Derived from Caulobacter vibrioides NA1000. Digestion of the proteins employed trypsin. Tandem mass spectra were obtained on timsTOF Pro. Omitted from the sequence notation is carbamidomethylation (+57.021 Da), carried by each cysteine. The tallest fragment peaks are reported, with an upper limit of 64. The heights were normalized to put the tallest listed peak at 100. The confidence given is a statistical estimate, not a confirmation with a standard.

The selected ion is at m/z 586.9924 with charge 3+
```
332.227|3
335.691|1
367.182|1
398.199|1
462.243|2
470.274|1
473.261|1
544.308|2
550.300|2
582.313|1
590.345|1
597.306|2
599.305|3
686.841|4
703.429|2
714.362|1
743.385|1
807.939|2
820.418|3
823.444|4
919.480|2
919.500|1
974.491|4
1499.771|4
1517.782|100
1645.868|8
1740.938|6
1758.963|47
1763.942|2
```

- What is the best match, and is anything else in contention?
  * IKPQVHHVEFPDGKK - almost certain

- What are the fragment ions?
  332.23 is y3+ | 544.31 is y5+ | 820.42 is y7+ | 919.48 is y8+ | 597.31 is y10++ | 1517.78 is y13+ | 1645.87 is y14+ | 823.44 is y14++ | 703.43 is b6+ | 470.27 is b8++ | 714.36 is b12++ | 1499.77 is y13-H2O+ | 1758.96 is prec+ | 462.24 is internal PQVH | 473.26 is internal VHHV | 599.31 is internal PQVHH